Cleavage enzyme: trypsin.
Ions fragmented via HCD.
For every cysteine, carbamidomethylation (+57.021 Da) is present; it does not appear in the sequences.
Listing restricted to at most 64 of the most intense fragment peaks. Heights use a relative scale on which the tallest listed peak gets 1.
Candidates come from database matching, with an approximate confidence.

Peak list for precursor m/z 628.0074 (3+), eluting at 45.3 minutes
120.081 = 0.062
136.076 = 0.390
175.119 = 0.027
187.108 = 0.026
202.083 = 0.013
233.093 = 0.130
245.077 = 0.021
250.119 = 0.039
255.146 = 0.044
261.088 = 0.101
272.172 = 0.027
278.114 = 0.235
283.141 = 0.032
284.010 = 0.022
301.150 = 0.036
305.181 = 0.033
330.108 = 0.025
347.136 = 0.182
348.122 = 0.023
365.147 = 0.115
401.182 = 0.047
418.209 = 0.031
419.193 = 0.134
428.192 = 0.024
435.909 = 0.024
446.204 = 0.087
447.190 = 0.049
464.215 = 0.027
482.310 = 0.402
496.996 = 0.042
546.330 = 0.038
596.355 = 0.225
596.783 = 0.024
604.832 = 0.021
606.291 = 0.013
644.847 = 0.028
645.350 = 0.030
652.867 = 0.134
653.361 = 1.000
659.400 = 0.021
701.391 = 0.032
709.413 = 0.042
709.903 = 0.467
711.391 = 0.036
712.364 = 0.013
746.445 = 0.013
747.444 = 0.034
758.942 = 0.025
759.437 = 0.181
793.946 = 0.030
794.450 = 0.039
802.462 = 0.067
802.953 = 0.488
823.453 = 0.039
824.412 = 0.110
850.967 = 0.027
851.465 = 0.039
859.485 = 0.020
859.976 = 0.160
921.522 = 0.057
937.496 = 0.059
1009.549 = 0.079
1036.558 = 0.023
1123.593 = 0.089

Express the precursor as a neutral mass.
Subtract 1.00728 from the m/z and multiply the result by 3: 1881.000 Da.

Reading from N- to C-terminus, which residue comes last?
Arginine, R.

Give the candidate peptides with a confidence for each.
YNSVIPMRPLN[+0.9840]NPLPR (confidence 95%)

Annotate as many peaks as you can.
175.119 (y1), 272.172 (y2), 482.310 (y4), 596.355 (y5), 921.522 (y8), 604.832 (y10^2), 653.361 (y11^2), 709.903 (y12^2), 759.437 (y13^2), 802.953 (y14^2), 859.976 (y15^2), 278.114 (b2), 365.147 (b3), 464.215 (b4), 255.146 (y2-17), 644.847 (y11-17^2), 701.391 (y12-17^2), 793.946 (y14-18^2), 850.967 (y15-18^2), 851.465 (y15-17^2), 261.088 (b2-17), 347.136 (b3-18), 348.122 (b3-17), 446.204 (b4-18), 447.190 (b4-17), 250.119 (a2), 187.108 (int(SV)), 202.083 (int(NS)), 283.141 (int(NSV-18)), 301.150 (int(NSV)), 136.076 (imm(Y)), 645.350 (y11-17^2 isotope), 794.450 (y14-18^2 isotope)

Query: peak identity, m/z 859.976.
m/z 859.976 is identified as y15^2, representing the last 15 residues (NSVIPMRPLNNPLPR), charge 2+.

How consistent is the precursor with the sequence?
The m/z should be 628.0050 in theory, so the error is +3.9 ppm.

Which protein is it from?
TIR domain-containing adapter molecule 2 (TICAM2, Q86XR7), residues 167 to 182.

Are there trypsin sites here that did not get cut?
None were missed.